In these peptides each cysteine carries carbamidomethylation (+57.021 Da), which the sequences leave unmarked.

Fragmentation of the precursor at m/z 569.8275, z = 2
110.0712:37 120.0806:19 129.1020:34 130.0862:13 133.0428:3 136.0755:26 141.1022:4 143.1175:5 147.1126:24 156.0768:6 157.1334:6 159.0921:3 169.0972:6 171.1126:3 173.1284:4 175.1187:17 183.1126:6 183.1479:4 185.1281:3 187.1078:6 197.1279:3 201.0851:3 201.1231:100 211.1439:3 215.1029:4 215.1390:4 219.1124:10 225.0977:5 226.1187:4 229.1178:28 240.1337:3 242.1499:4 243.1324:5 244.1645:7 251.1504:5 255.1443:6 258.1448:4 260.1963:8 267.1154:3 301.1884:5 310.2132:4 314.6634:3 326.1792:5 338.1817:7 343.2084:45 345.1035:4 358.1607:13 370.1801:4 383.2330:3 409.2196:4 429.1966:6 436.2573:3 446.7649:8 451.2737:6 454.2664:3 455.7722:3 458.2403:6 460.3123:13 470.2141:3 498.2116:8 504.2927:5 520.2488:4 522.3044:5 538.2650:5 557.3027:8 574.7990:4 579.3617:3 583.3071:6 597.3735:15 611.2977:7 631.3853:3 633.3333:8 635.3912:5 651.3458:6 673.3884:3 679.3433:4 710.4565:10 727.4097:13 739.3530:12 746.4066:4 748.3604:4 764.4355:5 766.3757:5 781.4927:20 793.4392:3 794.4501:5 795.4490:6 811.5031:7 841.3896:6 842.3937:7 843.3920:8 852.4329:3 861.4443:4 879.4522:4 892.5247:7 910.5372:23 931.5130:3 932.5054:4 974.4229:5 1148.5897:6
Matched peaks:
- 147.1126: y1 +K
- 260.1963: y2 +L
- 460.3123: y4 +SL
- 597.3735: y5 +H
- 710.4565: y6 +L
- 781.4927: y7 +A
- 910.5372: y8 +E
- 455.7722: y8++
- 229.1178: b2 +DL
- 358.1607: b3 +E
- 429.1966: b4 +A
- 679.3433: b6 +LH
- 766.3757: b7 +S
- 879.4522: b8 +L
- 129.1020: y1-H2O
- 130.0862: y1-NH3
- 579.3617: y5-H2O
- 892.5247: y8-H2O
- 446.7649: y8-H2O++
- 748.3604: b7-H2O
- 861.4443: b8-H2O
- 201.1231: a2
- 651.3458: a6
- 157.1334: int(AL-CO)
- 185.1281: int(AL)
- 201.0851: int(EA)
- 215.1390: int(LE-CO)
- 225.0977: int(HS)
- 243.1324: int(LE)
- 251.1504: int(LH)
- 338.1817: int(LHS)
- 409.2196: int(ALHS)
- 110.0712: immonium H
Potential peptides:
1. DLEALHSLLK, 0.99
Mods: none; Molecular formula: C51H87N13O16; Calculated mass: 1137.6394 Da; Mass error: +0.9 ppm; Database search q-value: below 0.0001; Taxon: Mus musculus; Precursor neutral mass: 1137.640 Da; Order not shown by the fragments: D1-L2
Likely co-fragmented peptide: CSIHLQLQGLVDPAR [z=3] - y1 175.1187, y3 343.2084, b4 498.2116, y5 557.3027, b5 611.2977, y7 727.4097, b6 739.3530

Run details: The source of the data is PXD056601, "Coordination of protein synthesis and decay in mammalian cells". Species sampled: Mus musculus. Digestion protease: trypsin. Instrument: Orbitrap Exploris 480 (fragmentation by HCD).